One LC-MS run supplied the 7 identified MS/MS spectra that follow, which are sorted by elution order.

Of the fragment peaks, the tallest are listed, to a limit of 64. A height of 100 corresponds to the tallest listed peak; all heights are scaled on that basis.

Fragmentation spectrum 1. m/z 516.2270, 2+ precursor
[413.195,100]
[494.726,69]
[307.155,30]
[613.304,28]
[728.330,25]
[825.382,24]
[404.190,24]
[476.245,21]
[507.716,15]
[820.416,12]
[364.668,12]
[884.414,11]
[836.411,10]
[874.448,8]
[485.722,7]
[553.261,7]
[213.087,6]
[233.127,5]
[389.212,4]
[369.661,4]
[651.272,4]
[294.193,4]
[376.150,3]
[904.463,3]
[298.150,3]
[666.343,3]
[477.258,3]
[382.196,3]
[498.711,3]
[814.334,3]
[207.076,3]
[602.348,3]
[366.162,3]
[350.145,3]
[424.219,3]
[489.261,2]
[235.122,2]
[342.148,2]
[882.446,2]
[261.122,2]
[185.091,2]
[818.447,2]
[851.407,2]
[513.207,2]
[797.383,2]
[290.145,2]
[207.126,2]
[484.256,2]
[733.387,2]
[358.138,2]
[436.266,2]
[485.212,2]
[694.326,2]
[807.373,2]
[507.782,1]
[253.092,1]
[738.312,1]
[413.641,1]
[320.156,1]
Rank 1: (carb)-YPDHSVDR - secure, 99%
Mass error: -7.1 ppm
Share of listed intensity explained: 60%
Source protein: Scaffold attachment factor B1 (SAFB, Q15424)
Explained peaks: 185.091 is int PD-CO, 207.076 is b1, 213.087 is int PD, 253.092 is int DH, 290.145 is y2, 298.150 is y5-H2O++, 307.155 is y5++, 350.145 is int PDH, 364.668 is y6++, 389.212 is y3, 404.190 is y7-H2O++, 413.195 is y7++, 476.245 is y4, 507.716 is parent-NH3++, 613.304 is y5, 651.272 is int PDHSVD, 728.330 is y6, 807.373 is y7-H2O, 825.382 is y7

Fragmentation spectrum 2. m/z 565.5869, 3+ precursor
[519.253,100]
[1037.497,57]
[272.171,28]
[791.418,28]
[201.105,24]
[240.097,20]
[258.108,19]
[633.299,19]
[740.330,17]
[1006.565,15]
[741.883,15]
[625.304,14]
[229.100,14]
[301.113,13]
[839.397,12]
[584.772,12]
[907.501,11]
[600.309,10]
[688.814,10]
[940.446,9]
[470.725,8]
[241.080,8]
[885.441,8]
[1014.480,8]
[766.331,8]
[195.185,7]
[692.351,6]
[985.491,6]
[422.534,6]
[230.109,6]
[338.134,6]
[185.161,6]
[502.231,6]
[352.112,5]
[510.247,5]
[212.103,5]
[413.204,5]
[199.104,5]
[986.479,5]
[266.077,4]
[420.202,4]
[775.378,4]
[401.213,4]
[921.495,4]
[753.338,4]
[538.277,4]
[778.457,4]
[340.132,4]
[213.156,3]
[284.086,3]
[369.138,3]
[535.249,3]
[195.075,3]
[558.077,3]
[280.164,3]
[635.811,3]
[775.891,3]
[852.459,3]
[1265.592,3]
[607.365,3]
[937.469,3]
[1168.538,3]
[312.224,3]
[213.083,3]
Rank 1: (carb)-EQEPMPTVDSHEPR - secure, 99%
Mass error: +1.3 ppm
Share of listed intensity explained: 64%
Source protein: Jupiter microtubule associated homolog 2 (JPT2, Q9H910)
Explained peaks: 201.105 is int PM-CO, 229.100 is int PM, 240.097 is int QE-H2O, 258.108 is int QE, 272.171 is y2, 284.086 is b2-NH3, 301.113 is b2, 401.213 is y3, 413.204 is int PTVD, 420.202 is y7++, 422.534 is y11+++, 470.725 is y8++, 510.247 is y9-H2O++, 519.253 is y9++, 538.277 is y4, 584.772 is y10++, 625.304 is y5, 633.299 is y11++, 688.814 is y12-H2O++, 740.330 is y6, 753.338 is y13-NH3++, 839.397 is y7, 940.446 is y8, 1037.497 is y9, 1168.538 is y10, 1265.592 is y11

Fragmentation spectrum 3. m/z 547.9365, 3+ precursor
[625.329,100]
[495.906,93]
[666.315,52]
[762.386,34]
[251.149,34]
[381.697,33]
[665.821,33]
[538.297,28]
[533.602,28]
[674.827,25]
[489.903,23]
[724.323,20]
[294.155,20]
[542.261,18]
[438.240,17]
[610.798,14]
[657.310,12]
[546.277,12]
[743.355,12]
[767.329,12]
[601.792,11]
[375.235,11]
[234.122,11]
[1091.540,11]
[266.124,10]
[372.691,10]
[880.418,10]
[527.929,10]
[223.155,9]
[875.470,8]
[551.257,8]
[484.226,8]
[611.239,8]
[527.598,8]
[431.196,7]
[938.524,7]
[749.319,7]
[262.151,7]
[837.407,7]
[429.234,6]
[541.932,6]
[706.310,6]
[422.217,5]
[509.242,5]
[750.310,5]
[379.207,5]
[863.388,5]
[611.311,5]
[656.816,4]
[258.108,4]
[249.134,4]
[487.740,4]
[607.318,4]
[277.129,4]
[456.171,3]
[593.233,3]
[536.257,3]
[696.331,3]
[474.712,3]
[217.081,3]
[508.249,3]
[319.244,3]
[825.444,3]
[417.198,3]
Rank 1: (carb)-IHQESELHSYLSR - secure, 99%
Mass error: -1.8 ppm
Share of listed intensity explained: 76%
Source protein: E3 ubiquitin-protein ligase CHIP (STUB1, Q9UNE7)
Explained peaks: 217.081 is int ES, 223.155 is int LH-CO, 251.149 is int LH, 258.108 is int QE, 262.151 is y2, 266.124 is int HQ, 294.155 is b2, 372.691 is y6-H2O++, 375.235 is y3, 381.697 is y6++, 422.217 is b3, 429.234 is y7-H2O++, 438.240 is y7++, 495.906 is y12+++, 509.242 is b8++, 538.297 is y4, 541.932 is parent-H2O+++, 542.261 is parent-NH3+++, 546.277 is y9++, 551.257 is b4, 601.792 is y10-H2O++, 607.318 is y5-H2O, 610.798 is y10++, 625.329 is y5, 665.821 is y11-H2O++, 666.315 is y11-NH3++, 674.827 is y11++, 743.355 is y12++, 749.319 is b6-H2O, 750.310 is b6-NH3, 762.386 is y6, 767.329 is b6, 863.388 is b7-NH3, 875.470 is y7, 880.418 is b7, 1091.540 is y9

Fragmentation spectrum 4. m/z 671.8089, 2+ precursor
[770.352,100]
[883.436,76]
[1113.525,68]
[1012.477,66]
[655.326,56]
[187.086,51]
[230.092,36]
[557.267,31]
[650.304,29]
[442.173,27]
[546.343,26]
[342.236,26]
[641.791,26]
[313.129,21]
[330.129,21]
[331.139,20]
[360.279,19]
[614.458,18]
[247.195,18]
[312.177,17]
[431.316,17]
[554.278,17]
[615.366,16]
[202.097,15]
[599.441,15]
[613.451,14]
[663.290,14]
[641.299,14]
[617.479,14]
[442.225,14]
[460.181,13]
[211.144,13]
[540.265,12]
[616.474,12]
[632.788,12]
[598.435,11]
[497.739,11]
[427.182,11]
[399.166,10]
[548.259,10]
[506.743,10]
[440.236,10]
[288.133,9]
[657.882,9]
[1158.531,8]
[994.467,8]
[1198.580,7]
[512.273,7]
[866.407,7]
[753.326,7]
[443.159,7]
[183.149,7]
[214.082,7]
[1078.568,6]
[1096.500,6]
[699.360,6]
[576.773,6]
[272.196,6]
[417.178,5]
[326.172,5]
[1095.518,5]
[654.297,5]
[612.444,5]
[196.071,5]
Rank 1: (carb)-WTELDTNQHR - secure, 99%
Mass error: -2.2 ppm
Share of listed intensity explained: 56%
Source protein: Striatin-interacting protein 1 (STRIP1, Q5VSL9)
Explained peaks: 202.097 is a1, 230.092 is b1, 312.177 is y2, 313.129 is b2-H2O, 331.139 is b2, 440.236 is y3, 442.173 is b3-H2O, 442.225 is y7++, 460.181 is b3, 497.739 is y8-H2O++, 506.743 is y8++, 548.259 is y9-H2O++, 554.278 is y4, 557.267 is y9++, 655.326 is y5, 663.290 is parent-NH3++, 753.326 is y6-NH3, 770.352 is y6, 866.407 is y7-NH3, 883.436 is y7, 994.467 is y8-H2O, 1012.477 is y8, 1095.518 is y9-H2O, 1096.500 is y9-NH3, 1113.525 is y9

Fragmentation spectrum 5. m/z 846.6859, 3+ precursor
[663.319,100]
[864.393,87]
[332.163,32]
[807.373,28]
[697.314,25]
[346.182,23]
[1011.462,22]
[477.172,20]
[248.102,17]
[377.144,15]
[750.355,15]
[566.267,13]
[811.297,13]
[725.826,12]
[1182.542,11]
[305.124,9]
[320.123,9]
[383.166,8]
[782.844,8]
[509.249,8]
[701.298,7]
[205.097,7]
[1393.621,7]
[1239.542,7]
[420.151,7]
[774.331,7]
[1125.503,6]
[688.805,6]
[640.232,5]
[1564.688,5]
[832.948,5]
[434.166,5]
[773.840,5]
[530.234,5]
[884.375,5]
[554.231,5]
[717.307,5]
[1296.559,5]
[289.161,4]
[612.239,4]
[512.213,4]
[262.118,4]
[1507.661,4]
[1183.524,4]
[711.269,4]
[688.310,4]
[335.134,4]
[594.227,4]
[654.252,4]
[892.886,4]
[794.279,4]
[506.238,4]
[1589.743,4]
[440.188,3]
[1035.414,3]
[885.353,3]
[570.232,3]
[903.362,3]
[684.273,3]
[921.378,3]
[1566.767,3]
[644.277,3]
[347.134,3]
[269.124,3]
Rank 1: (carb)-GFGDGYNGYGGGPGGGNFGGSPGYGGGR - secure, 99%
Mass error: -0.9 ppm
Share of listed intensity explained: 87%
Source protein: Heterogeneous nuclear ribonucleoproteins A2/B1 (HNRNPA2B1, P22626)
Explained peaks: 205.097 is int FG, 248.102 is b2, 262.118 is int NF, 269.124 is int GGGP, 289.161 is y3, 305.124 is b3, 320.123 is int FGD, 332.163 is y7++, 335.134 is int GYN, 346.182 is y4, 377.144 is int FGDG, 383.166 is int PGGGN, 420.151 is b4, 477.172 is b5, 506.238 is y11++, 509.249 is y5, 530.234 is int PGGGNF, 566.267 is y6, 612.239 is a6, 640.232 is b6, 663.319 is y7, 688.310 is y16-H2O++, 688.805 is y16-NH3++, 697.314 is y16++, 717.307 is y17-NH3++, 725.826 is y17++, 750.355 is y8, 773.840 is y19-H2O++, 774.331 is y19-NH3++, 782.844 is y19++, 794.279 is b8-NH3, 807.373 is y9, 811.297 is b8, 864.393 is y10, 884.375 is y21-NH3++, 892.886 is y21++, 1011.462 is y11, 1125.503 is y12, 1239.542 is y14, 1296.559 is y15, 1393.621 is y16, 1507.661 is y18, 1564.688 is y19

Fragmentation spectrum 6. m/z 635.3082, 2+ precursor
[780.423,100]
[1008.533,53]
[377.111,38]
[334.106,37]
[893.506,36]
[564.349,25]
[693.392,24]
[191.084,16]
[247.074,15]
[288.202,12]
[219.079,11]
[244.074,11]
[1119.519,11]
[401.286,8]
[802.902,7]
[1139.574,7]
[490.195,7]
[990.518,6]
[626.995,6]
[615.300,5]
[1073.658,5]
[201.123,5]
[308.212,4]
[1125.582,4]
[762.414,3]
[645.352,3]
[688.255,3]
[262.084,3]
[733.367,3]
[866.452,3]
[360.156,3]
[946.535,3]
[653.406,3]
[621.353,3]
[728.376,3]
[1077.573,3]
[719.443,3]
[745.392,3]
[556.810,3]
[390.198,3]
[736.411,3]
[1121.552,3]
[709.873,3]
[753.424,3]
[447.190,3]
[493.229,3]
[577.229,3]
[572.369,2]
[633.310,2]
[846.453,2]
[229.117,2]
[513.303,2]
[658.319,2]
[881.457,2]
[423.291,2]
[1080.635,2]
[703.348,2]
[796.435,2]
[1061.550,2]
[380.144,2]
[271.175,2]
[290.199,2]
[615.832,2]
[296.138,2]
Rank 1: (carb)-SMDLSEYIIR - secure, 99%
Mass error: -4.1 ppm
Share of listed intensity explained: 69%
Source protein: RNA cytidine acetyltransferase (NAT10, Q9H0A0)
Explained peaks: 201.123 is int LS, 219.079 is int MD-CO, 229.117 is int DL, 244.074 is b2-H2O, 247.074 is int MD, 262.084 is b2, 271.175 is y2-NH3, 288.202 is y2, 360.156 is int MDL, 377.111 is b3, 380.144 is int SEY, 401.286 is y3, 447.190 is int MDLS, 490.195 is b4, 493.229 is int LSEY, 564.349 is y4, 577.229 is b5, 688.255 is b6-H2O, 693.392 is y5, 762.414 is y6-H2O, 780.423 is y6, 893.506 is y7, 990.518 is y8-H2O, 1008.533 is y8, 1139.574 is y9

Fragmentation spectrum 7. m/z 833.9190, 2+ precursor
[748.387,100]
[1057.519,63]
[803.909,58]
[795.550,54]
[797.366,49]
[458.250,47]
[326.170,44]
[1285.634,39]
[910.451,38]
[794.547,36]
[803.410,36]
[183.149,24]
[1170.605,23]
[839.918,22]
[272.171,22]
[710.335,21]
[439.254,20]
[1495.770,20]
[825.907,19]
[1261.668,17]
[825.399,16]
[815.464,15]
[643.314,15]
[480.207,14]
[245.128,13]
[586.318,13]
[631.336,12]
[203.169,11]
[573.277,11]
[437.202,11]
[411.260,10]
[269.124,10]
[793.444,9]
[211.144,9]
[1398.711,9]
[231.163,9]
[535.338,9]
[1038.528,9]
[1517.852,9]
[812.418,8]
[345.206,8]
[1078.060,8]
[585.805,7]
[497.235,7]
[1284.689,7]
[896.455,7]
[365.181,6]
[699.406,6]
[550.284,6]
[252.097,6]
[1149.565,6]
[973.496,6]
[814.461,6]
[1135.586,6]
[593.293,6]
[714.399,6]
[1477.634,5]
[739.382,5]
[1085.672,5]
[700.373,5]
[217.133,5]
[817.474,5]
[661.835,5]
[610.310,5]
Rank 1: (carb)-QPIDIFLSHDWPR - secure, 99%
Mass error: -1.7 ppm
Share of listed intensity explained: 60%
Source protein: Lariat debranching enzyme (DBR1, Q9UK59)
Explained peaks: 183.149 is int PI-CO, 211.144 is int PI, 252.097 is b2-NH3, 269.124 is b2, 272.171 is y2, 326.170 is int PID, 365.181 is b3-NH3, 439.254 is int PIDI, 458.250 is y3, 480.207 is b4-NH3, 497.235 is b4, 573.277 is y4, 585.805 is y9++, 586.318 is int PIDIF, 593.293 is b5-NH3, 643.314 is y10++, 699.406 is int PIDIFL, 710.335 is y5, 739.382 is b6-H2O, 748.387 is y12++, 797.366 is y6, 825.399 is parent-NH3++, 825.907 is parent-NH3++ iso1, 910.451 is y7, 1057.519 is y8, 1170.605 is y9, 1285.634 is y10, 1398.711 is y11, 1495.770 is y12

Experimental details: Derived from Homo sapiens. Digestion enzyme: trypsin. Acquired with HCD fragmentation.